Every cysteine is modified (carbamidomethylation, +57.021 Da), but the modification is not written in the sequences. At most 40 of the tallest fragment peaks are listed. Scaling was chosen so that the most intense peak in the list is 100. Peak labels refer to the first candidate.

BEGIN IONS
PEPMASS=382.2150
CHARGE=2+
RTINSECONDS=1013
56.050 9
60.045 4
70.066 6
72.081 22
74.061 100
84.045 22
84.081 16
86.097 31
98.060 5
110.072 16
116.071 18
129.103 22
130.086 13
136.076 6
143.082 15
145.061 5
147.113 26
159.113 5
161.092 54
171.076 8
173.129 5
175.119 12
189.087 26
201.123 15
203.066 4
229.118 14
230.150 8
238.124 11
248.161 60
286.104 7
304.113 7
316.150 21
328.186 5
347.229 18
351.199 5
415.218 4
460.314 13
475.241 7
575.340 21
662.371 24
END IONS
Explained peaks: 147.113 (y1 +K), 248.161 (y2 +T), 347.229 (y3 +V), 460.314 (y4 +L), 575.340 (y5 +D), 662.371 (y6 +S), 189.087 (b2 +TS), 304.113 (b3 +D), 129.103 (y1-18), 130.086 (y1-17), 230.150 (y2-18), 171.076 (b2-18), 286.104 (b3-18), 74.061 (a1), 161.092 (a2), 173.129 (internal VT-28), 201.123 (internal VT), 203.066 (internal SD), 229.118 (internal DL), 316.150 (internal SDL), 328.186 (internal DLV), 415.218 (internal SDLV), 60.045 (imm(S)), 72.081 (imm(V)), 84.081 (imm(K-17)), 86.097 (imm(L/I))
Candidate sequences: {"TSDLVTK": "99%"}
PTMs: none; Precursor error: +4.1 ppm; Bond coverage: 6 of 6; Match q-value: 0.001; Protein match: Peptidase_M13_N domain-containing protein (nep-17, O45569); Precursor neutral mass: 762.415 Da; Order not fixed by the main ion series: none

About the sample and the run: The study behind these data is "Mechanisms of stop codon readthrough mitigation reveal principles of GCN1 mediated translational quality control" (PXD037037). The study's record names Caenorhabditis elegans and Homo sapiens. The digest was prepared with trypsin. Instrument used: Q Exactive HF. Fragmentation used: HCD.